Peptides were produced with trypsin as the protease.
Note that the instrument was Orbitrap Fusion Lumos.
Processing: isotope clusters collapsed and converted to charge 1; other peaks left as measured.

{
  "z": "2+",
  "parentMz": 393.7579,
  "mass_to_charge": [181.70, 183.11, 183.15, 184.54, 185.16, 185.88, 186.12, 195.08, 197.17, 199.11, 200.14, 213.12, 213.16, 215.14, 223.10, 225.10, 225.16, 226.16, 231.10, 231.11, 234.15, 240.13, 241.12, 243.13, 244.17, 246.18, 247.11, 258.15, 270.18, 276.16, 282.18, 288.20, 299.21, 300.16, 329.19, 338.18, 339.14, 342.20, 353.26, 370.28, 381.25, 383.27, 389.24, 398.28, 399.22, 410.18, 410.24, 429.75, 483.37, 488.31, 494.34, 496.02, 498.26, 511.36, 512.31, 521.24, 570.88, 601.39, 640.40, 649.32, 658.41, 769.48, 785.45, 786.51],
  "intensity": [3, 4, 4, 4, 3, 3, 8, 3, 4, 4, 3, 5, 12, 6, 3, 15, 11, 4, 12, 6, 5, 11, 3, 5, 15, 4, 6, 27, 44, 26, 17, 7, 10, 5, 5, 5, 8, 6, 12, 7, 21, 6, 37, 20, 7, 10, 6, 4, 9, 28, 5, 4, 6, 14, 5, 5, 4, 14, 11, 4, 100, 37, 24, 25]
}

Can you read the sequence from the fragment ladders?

The uncharged mass of the precursor at m/z 393.7579 (2+) is 785.501 Da.

Stepping through the y ions from the C-terminus, beginning from water plus a proton (19.018):
y2 276.16: +257.14 = perhaps E + K, or R + T (order unknown)
y3 389.24: +113.08 = L/I
y4 488.31: +99.07 = V
y5 601.39: +113.08 = L/I
y6 658.41: +57.02 = G
What is left from the last y ion to MH+: 128.10 = K

b series, N-terminal end first, starting from the mass of a proton (1.007):
b2 186.12: +185.11 = perhaps G + K (order unknown)
b3 299.21: +113.09 = L/I
b4 398.28: +99.07 = V
b5 511.36: +113.08 = L/I
b6 640.40: +129.04 = E
End of the b ladder to MH+ - H2O: 128.10 = K

Result: KGIVLEK, 785.501 Da (calculated). Note that the steps do not separate L from I.

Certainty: near certain, 99%
Assignments: 658.41 y6; 270.18 GIV internal; 389.24 y3; 488.31 y4; 258.15 y2-H2O; 276.16 y2; 786.51 prec; 381.25 b4-NH3; 398.28 b4; 282.18 b3-NH3; 601.39 y5; 511.36 b5; 213.16 IV internal; 640.40 b6; 299.21 b3; 483.37 a5; 186.12 b2; 370.28 a4; 383.27 GIVL internal; 342.20 VLE internal; 215.14 LE-CO internal; 243.13 LE internal; 494.34 b5-NH3; 185.16 IV-CO internal